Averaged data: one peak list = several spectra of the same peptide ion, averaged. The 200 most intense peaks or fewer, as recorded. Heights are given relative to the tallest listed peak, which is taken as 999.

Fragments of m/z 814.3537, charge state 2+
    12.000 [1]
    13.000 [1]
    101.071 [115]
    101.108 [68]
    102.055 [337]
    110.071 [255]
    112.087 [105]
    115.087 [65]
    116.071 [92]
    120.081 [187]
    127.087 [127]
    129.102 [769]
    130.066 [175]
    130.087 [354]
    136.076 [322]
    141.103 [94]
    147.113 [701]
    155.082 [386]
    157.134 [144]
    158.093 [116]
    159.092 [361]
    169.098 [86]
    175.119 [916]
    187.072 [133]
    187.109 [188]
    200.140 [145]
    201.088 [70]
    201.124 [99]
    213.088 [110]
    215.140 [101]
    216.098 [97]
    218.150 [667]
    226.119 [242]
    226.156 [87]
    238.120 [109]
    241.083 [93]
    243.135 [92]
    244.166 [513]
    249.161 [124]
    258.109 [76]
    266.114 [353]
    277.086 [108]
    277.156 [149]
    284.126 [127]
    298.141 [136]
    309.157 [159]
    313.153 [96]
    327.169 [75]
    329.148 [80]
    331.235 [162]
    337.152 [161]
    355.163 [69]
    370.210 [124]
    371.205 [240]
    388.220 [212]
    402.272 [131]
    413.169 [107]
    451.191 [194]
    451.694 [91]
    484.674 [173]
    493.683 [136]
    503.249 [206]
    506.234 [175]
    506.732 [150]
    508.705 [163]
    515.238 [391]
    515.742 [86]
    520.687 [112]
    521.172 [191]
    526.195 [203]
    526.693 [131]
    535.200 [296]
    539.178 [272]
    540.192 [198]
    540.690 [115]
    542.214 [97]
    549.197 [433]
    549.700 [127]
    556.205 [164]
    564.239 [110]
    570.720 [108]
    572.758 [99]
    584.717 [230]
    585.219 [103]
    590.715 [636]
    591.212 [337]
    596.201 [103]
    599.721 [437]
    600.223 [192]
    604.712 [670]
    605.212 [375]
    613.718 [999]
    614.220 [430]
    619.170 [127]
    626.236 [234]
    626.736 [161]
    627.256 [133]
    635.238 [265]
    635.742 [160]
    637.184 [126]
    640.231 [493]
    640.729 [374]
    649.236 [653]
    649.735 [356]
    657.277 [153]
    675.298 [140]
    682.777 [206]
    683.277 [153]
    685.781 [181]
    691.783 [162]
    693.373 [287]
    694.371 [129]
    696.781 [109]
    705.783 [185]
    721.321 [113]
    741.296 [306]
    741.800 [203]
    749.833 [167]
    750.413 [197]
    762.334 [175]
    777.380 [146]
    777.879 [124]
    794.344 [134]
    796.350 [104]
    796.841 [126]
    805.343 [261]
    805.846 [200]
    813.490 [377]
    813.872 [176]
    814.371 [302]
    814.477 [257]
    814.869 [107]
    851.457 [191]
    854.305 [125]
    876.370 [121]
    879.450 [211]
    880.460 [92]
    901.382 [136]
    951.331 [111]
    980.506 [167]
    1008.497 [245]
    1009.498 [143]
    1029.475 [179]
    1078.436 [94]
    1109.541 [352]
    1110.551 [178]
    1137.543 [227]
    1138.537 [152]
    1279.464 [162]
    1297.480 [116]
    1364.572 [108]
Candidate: EGPAEDFANQEAIAK with a potassium ion in place of a proton (+37.956 Da) (unlocalised) (very high, 99%)
Fragment annotation: 129.102 (y1-H2O+) | 147.113 (y1+) | 218.150 (y2+) | 515.238 (y9++) | 130.087 (y1-NH3+) | 266.114 (b3-H2O+) | 102.055 (a1+) | 805.343 (parent-H2O++) | 226.119 (int GPA) | 805.846 (parent-H2O++ isotope) | 120.081 (imm. F) | 1029.475 (y9+) | 506.234 (y9-H2O++) | 749.833 (y14++) | 331.235 (y3+) | 1279.464 (b12-H2O+) | 337.152 (b4-H2O+) | 506.732 (y9-H2O++ isotope) | 200.140 (y2-H2O+) | 298.141 (int PAE) | 794.344 (y7-NH3+) | 187.072 (b2+) | 402.272 (y4+) | 284.126 (b3+) | 1297.480 (b12+) | 101.071 (imm. Q) | 721.321 (y13++) | 564.239 (y10-NH3++) | 413.169 (int PAED) | 572.758 (y10++) | 201.124 (y2-NH3+) | 515.742 (y9++ isotope) | 327.169 (a4+) | 355.163 (b4+) | 101.108 (imm. K)

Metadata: Taxonomy: Escherichia coli. Fragmentation method: HCD.